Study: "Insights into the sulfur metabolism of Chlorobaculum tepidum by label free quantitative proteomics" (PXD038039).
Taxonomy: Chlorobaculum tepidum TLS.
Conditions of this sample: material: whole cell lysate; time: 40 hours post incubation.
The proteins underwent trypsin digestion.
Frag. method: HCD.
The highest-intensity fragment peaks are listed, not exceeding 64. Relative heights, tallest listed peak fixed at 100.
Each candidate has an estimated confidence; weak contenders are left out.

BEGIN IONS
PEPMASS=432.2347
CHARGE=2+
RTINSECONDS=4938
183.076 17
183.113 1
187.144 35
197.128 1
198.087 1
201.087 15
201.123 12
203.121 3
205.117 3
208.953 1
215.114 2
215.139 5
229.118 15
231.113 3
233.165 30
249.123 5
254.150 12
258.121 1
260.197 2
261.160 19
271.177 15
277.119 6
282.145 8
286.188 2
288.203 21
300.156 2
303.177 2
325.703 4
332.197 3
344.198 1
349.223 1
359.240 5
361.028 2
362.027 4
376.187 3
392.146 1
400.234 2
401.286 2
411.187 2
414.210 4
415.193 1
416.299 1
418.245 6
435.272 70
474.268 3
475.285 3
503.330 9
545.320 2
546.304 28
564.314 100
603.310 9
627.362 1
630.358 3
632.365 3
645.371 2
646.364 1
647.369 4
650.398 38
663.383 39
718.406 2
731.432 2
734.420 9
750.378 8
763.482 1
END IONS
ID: EAVEFIR (firm, 99%)
Modifications: none
Precursor mass error: -0.0 ppm
Matched intensity: 69%
Backbone bonds with an ion: 5 of 6
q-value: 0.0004
From protein: Purine nucleoside phosphorylase (deoD, Q8KBH2)
Residues: 10-16
Taxon: Chlorobaculum tepidum
Interpreted peaks:
m/z 288.203: y2+
m/z 435.272: y3+
m/z 564.314: y4+
m/z 663.383: y5+
m/z 332.197: y5++
m/z 734.420: y6+
m/z 201.087: b2+
m/z 300.156: b3+
m/z 271.177: y2-NH3+
m/z 418.245: y3-NH3+
m/z 546.304: y4-H2O+
m/z 645.371: y5-H2O+
m/z 183.076: b2-H2O+
m/z 282.145: b3-H2O+
m/z 411.187: b4-H2O+
m/z 201.123: internal VE-CO
m/z 229.118: internal VE
m/z 233.165: internal FI-CO
m/z 249.123: internal EF-CO
m/z 261.160: internal FI
m/z 277.119: internal EF
m/z 376.187: internal VEF